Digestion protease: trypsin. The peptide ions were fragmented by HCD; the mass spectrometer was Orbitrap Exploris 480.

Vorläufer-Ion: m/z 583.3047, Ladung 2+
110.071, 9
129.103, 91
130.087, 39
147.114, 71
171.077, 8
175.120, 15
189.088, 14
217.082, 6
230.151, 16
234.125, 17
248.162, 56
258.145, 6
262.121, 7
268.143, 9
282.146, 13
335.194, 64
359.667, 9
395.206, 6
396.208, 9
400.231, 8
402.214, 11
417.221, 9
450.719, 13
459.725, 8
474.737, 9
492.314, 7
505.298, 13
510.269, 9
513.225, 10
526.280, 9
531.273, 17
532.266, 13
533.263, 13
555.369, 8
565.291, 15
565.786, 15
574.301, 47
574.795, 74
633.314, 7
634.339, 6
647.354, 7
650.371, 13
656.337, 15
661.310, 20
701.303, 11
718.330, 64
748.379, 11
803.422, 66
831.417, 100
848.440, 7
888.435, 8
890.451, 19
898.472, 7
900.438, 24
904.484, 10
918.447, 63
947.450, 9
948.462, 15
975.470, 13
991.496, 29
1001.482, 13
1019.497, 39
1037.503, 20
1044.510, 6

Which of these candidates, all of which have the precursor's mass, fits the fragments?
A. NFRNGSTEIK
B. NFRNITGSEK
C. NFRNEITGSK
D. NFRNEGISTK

D: NFRNEGISTK. Matched b and y ions per candidate: 8 for A, 11 for B, 10 for C and 17 for D.

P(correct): 0.99
Interpreted peaks: 831.417 is b7, 129.103 is y1-H2O, 574.795 is parent-NH3 2+, 147.114 is y1, 803.422 is a7, 718.330 is b6, 335.194 is y3, 918.447 is b8, 248.162 is y2, 574.301 is parent-H2O 2+, 130.087 is y1-NH3, 1019.497 is b9, 991.496 is a9, 900.438 is b8-H2O, 661.310 is b5, 890.451 is a8, 234.125 is a2, 230.151 is y2-H2O, 189.088 is ST internal, 450.719 is b8-H2O 2+, 505.298 is y5, 1001.482 is b9-H2O, 532.266 is b4, 701.303 is b6-NH3, 748.379 is y7, 904.484 is y8, 526.280 is y9 2+, 359.667 is b6 2+, 171.077 is ST-H2O internal, 459.725 is b8 2+, 262.121 is b2, 633.314 is a5, 258.145 is GIS internal, 634.339 is y6